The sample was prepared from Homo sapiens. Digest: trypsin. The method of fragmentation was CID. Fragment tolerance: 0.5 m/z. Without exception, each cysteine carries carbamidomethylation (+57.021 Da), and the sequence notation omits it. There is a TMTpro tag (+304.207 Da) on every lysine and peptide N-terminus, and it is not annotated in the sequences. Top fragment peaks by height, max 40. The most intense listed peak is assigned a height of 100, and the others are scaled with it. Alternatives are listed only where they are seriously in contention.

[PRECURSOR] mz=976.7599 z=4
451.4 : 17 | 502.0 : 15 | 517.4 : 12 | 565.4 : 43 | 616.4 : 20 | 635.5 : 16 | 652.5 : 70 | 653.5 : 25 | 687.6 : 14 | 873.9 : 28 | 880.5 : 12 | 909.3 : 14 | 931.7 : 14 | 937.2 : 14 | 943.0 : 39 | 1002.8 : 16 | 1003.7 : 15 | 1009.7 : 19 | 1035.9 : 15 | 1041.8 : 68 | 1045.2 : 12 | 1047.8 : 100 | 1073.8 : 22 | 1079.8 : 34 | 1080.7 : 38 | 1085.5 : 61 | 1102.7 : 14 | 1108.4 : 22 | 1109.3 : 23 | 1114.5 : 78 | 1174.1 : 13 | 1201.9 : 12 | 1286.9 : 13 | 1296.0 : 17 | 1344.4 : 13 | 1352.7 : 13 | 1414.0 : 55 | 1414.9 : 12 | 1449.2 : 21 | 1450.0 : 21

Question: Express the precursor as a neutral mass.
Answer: Subtract 1.00728 from the m/z and multiply the result by 4: 3903.010 Da.

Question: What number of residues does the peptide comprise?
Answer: 31 residues long.

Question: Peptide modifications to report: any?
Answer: No, none.

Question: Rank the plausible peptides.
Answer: LVVWEAAQNGADEGTELASNTHNIAQDLSNK (99%)

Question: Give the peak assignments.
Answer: 1114.5 -> b19-H2O^2; 652.5 -> y3; 565.4 -> y2; 1080.7 -> y17^2; 1079.8 -> y7; 653.5 -> y3+i; 1109.3 -> y18^2; 1073.8 -> b7; 1449.2 -> b25^2; 616.4 -> b3; 451.4 -> y1; 635.5 -> y3-NH3; 1002.8 -> b6; 502.0 -> b6^2; 909.3 -> y14^2; 931.7 -> b5; 1174.1 -> y19^2; 1201.9 -> b8; 880.5 -> y5; 517.4 -> b2